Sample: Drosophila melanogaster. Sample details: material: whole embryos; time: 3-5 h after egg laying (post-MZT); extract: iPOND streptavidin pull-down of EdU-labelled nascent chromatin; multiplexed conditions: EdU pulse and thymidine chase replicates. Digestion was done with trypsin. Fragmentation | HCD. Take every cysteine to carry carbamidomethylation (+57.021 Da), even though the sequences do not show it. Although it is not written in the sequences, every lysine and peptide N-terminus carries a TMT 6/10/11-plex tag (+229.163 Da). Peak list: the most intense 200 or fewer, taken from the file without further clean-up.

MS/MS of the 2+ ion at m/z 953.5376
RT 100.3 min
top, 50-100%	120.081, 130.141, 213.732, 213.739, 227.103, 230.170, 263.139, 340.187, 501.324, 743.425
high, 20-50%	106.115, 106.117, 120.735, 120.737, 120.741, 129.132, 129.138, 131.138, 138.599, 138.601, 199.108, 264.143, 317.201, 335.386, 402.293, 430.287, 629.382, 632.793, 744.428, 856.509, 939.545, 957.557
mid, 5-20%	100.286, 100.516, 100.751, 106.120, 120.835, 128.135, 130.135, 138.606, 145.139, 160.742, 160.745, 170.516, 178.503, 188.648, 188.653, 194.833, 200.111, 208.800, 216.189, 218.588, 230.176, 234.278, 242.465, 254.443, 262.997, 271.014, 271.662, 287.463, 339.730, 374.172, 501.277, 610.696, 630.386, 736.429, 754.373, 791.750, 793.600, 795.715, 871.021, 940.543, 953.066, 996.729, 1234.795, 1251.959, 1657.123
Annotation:
263.139  y2 +PF
317.201  b1 +S
430.287  b2 +I
501.324  b3 +A
629.382  b4 +Q
743.425  b5 +N
856.509  b6 +L
957.557  b7 +T
939.545  b7-18
402.293  a2
340.187  int(PEL)
374.172  int(FPE)
120.081  immonium F
230.170  intact tag
128.135  tag reporter
129.132  tag reporter
129.138  tag reporter
130.135  tag reporter
130.141  tag reporter
131.138  tag reporter
264.143  y2 13C
630.386  b4 13C
744.428  b5 13C
940.543  b7-18 13C
Possible identities:
- SIAQNLTFPELVTPF, 0.90
Precursor error: +8.2 ppm | Intensity explained: 44% | Backbone bonds with an ion: 8 of 14 | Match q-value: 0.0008 | Precursor neutral mass: 1905.061 Da | Termini: one end was not made by the enzyme | Order not fixed by the main ion series: F8-T13, P14-F15